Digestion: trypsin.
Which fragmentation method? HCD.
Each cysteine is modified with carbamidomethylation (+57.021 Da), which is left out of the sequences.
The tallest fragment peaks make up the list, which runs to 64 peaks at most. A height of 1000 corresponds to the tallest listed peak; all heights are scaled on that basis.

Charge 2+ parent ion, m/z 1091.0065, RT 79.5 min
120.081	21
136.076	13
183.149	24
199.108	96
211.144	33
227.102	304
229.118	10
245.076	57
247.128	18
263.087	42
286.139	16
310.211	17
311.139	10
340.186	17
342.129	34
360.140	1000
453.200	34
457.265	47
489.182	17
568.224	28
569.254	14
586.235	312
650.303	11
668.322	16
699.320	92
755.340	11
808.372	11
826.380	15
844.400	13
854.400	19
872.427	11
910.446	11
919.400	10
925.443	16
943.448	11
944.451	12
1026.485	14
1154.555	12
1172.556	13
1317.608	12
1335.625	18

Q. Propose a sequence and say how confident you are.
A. VEGIEGTWATQYFLPEPED
Conf.: firm

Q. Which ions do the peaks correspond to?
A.
mz,ion
120.081,immonium F
136.076,immonium Y
183.149,internal-LP-CO
199.108,internal-PE-CO
211.144,internal-LP
227.102,internal-PE
229.118,b2
245.076,y2-H2O
263.087,y2
286.139,b3
311.139,internal-YF
340.186,internal-LPE
342.129,y3-H2O
360.140,y3
453.200,internal-PEPE
489.182,y4
568.224,y5-H2O
586.235,y5
668.322,b7-H2O
699.320,y6
854.400,b8-H2O
925.443,b9-H2O
943.448,b9
944.451,b9 iso1
1026.485,b10-H2O
1154.555,b11-H2O
1172.556,b11
1317.608,b12-H2O
1335.625,b12

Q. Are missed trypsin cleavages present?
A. The peptide contains none.

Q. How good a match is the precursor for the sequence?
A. The theoretical m/z is 1091.0048, which gives an error of +1.6 ppm.